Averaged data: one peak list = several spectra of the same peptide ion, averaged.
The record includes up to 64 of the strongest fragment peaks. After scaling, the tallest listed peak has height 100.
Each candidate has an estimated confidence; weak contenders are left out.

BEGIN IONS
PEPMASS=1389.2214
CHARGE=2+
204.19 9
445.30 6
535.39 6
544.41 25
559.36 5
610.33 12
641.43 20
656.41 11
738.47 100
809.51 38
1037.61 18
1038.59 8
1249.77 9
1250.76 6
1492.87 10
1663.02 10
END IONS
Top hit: FAPDQSVEQLGLSGVLVLDAPPN[Deamidated]GPAGK (90%)
Modifications: deamidation on N23
Marked peaks: y2 (204.19) | y6 (544.41) | y7 (641.43) | y8 (738.47) | y9 (809.51) | y11 (1037.61) | y13 (1249.77) | y16 (1492.87) | y18 (1663.02) | b5 (559.36) | y11 iso1 (1038.59) | y13 iso1 (1250.76)

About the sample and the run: The sample material stems from Zea mays. Fragmentation method: HCD. Fragments were measured at unit resolution, so match them within 0.5 m/z.